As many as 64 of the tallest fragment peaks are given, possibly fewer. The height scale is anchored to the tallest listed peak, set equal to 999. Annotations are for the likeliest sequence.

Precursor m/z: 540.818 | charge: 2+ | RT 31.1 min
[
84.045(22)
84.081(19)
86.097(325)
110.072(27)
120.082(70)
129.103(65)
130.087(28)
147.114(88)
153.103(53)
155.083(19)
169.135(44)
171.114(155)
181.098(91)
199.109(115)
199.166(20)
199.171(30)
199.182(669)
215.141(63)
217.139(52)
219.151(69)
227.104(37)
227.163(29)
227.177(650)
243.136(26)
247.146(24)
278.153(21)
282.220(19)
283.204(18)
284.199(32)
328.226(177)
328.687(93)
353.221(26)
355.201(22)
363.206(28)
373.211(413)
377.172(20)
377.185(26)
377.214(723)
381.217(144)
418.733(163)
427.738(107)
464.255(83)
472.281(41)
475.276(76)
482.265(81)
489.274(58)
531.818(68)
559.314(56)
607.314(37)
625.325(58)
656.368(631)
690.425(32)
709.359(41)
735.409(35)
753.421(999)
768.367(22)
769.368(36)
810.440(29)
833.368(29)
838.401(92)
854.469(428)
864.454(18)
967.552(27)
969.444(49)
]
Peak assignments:
* 147.114 = y1 +K
* 373.211 = y3 +PE
* 472.281 = y4 +V
* 559.314 = y5 +S
* 656.368 = y6 +P
* 328.687 = y6++
* 753.421 = y7 +P
* 377.214 = y7++
* 854.469 = y8 +T
* 427.738 = y8++
* 967.552 = y9 +L
* 227.177 = b2 +LL
* 328.226 = b3 +T
* 129.103 = y1-H2O
* 130.087 = y1-NH3
* 355.201 = y3-H2O
* 735.409 = y7-H2O
* 418.733 = y8-H2O++
* 475.276 = y9-H2O++
* 690.425 = b7-H2O
* 199.182 = a2
* 531.818 = p-H2O++
* 171.114 = int. TP-CO
* 181.098 = int. TP-H2O
* 199.109 = int. TP
* 215.141 = int. LT
* 227.104 = int. PE
* 381.217 = int. PPSV
* 607.314 = int. PPSVPE
* 84.045 = imm(E-H2O)
* 84.081 = imm(K-NH3)
* 86.097 = imm(L/I)
Proposed peptide: LLTPPSVPEK, 99%
Molecular formula: C50H85N11O15; Matched intensity: 84%; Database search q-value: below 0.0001; Precursor neutral mass: 1079.621 Da

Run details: The origin of the sample is Prevotella intermedia ATCC 25611 = DSM 20706. Experimental condition: strain: ATCC 25611. The protein sample was treated with trypsin for digestion. Spectrometer: Orbitrap Fusion Lumos.